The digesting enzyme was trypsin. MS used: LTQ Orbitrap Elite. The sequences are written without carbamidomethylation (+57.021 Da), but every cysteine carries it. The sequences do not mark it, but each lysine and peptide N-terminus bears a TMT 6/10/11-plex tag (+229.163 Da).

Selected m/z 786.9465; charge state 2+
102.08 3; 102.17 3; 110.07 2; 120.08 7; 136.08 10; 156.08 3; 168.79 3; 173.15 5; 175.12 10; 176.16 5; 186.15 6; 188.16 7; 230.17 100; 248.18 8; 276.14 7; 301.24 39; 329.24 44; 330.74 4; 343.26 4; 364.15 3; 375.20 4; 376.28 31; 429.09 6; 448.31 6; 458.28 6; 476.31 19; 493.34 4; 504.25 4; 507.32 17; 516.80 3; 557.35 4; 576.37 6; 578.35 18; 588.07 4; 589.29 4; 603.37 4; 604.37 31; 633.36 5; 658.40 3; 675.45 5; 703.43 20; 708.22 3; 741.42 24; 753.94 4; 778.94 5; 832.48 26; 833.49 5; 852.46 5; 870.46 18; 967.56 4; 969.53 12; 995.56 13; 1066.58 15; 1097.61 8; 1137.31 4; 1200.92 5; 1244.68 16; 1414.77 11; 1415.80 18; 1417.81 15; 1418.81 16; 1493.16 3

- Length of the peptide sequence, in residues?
  Peptide length = 9 residues.

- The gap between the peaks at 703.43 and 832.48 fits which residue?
  Spacing 129.05 -> glutamate (E), residue mass 129.04.

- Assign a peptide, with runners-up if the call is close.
  VFQVEYAMK [confident, 99%]

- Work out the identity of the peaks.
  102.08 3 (unknown); 102.17 3 (unknown); 110.07 2 (unknown); 120.08 7 (F immonium); 136.08 10 (Y immonium); 156.08 3 (unknown); 168.79 3 (unknown); 173.15 5 (unknown); 175.12 10 (unknown); 176.16 5 (unknown); 186.15 6 (unknown); 188.16 7 (unknown); 230.17 100 (intact tag); 248.18 8 (unknown); 276.14 7 (internal FQ); 301.24 39 (a1); 329.24 44 (b1); 330.74 4 (unknown); 343.26 4 (unknown); 364.15 3 (internal EYA); 375.20 4 (internal FQV); 376.28 31 (y1); 429.09 6 (unknown); 448.31 6 (a2); 458.28 6 (unknown); 476.31 19 (b2); 493.34 4 (unknown); 504.25 4 (internal FQVE); 507.32 17 (y2); 516.80 3 (unknown); 557.35 4 (unknown); 576.37 6 (a3); 578.35 18 (y3); 588.07 4 (unknown); 589.29 4 (unknown); 603.37 4 (unknown); 604.37 31 (b3); 633.36 5 (unknown); 658.40 3 (unknown); 675.45 5 (unknown); 703.43 20 (b4); 708.22 3 (unknown); 741.42 24 (y4); 753.94 4 (unknown); 778.94 5 (unknown); 832.48 26 (b5); 833.49 5 (unknown); 852.46 5 (unknown); 870.46 18 (y5); 967.56 4 (unknown); 969.53 12 (y6); 995.56 13 (unknown); 1066.58 15 (b7); 1097.61 8 (unknown); 1137.31 4 (unknown); 1200.92 5 (unknown); 1244.68 16 (unknown); 1414.77 11 (unknown); 1415.80 18 (unknown); 1417.81 15 (unknown); 1418.81 16 (unknown); 1493.16 3 (unknown)

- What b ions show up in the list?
  b1, b2, b3, b4, b5 and b7.